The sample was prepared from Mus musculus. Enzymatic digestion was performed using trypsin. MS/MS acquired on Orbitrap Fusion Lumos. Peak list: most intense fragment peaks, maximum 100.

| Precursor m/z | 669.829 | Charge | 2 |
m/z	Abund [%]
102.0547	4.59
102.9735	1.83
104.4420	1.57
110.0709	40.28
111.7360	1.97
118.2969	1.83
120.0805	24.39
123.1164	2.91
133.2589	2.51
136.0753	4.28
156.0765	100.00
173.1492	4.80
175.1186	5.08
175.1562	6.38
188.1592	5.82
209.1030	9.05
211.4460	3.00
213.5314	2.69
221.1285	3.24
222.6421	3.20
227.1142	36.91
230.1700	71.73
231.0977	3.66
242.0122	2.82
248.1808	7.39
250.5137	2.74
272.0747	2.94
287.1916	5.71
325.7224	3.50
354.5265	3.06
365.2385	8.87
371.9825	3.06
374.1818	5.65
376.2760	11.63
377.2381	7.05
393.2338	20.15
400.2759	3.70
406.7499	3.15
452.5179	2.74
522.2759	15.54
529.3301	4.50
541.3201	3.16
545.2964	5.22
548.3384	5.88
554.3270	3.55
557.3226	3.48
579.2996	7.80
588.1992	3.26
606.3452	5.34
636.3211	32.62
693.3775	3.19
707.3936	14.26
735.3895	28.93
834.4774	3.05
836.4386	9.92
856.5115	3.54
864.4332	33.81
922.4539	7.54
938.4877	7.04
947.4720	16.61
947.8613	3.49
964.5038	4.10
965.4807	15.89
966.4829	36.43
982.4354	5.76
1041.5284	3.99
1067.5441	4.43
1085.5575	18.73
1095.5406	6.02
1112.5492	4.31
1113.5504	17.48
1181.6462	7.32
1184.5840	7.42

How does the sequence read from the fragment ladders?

Precursor record: m/z 669.829 | charge 2+ | neutral mass 1337.643 Da.

y ladder as read from the C-terminus, with water plus a proton (19.018) as the base:
y1 156.0765: +137.0587 = H
y2 227.1142: +71.0377 = A
y3 374.1818: +147.0676 = F
Step from the final y ion to the whole peptide (MH+): 964.47 = a gap of unknown composition

b ladder as read from the N-terminus, with a proton (1.007) as the base:
b1 393.2338: +392.2265 = Y with the terminal +229.16
b2 522.2759: +129.0421 = E
b3 579.2996: +57.0237 = G
b4 636.3211: +57.0215 = G
b5 735.3895: +99.0684 = V
b6 864.4332: +129.0437 = E
b7 965.4807: +101.0475 = T
b8 1112.5492: +147.0685 = F
From the final b ion to the full peptide (MH+, water subtracted): 208.09 = a gap that fits A + H (order open)

Sequence matched: (+229.16)-YEGGVETFAH (theoretical mass 1337.645 Da).

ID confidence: 0.99
Identified fragments: 102.0547 = immonium E, 110.0709 = immonium H, 120.0805 = immonium F, 136.0753 = immonium Y, 156.0765 = y1, 209.1030 = y2-H2O, 227.1142 = y2, 230.1700 = intact tag, 231.0977 = internal-ET, 365.2385 = a1, 374.1818 = y3, 393.2338 = b1, 522.2759 = b2, 579.2996 = b3, 636.3211 = b4, 707.3936 = a5, 735.3895 = b5, 836.4386 = a6, 864.4332 = b6, 947.4720 = b7-H2O, 965.4807 = b7, 1112.5492 = b8